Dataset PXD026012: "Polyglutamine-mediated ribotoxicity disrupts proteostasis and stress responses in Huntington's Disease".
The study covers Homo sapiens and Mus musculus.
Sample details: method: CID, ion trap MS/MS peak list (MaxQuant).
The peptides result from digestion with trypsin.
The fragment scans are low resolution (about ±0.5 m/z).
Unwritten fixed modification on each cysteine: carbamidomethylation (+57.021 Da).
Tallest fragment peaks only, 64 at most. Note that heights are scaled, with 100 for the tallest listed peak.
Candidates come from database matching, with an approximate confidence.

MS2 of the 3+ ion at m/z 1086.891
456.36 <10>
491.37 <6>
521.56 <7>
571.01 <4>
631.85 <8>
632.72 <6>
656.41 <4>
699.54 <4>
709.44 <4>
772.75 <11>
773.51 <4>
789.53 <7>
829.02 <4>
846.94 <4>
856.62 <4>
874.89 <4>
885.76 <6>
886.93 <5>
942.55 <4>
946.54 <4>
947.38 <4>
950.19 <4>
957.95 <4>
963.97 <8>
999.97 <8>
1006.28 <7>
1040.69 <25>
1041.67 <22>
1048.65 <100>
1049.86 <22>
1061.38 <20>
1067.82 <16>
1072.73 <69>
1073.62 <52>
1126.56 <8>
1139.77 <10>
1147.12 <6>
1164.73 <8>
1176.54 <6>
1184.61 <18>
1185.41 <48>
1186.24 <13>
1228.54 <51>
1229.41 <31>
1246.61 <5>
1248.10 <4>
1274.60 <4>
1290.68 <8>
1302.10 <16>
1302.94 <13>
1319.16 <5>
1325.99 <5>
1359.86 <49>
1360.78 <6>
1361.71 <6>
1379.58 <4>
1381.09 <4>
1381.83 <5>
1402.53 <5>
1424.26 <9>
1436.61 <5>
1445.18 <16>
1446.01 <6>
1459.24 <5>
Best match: (carb)-ISGIKDFSWSPGGNIIAFWVPEDKDIPAR
Match confidence: fair
Alternative assignments: ISGIK(carb)DFSWSPGGNIIAFWVPEDKDIPAR [speculative]
These differ only in where the modification sits.
Fragment assignments for the first candidate: 456.36: y4, 699.54: y6, 772.75: y13++, 829.02: y14++, 942.55: y16++, 999.97: y18++, 1040.69: y9, 1139.77: y10, 1164.73: b10, 1184.61: y21++, 1228.54: y22++, 1290.68: a12, 1302.10: y23++, 1325.99: y11, 1402.53: b25++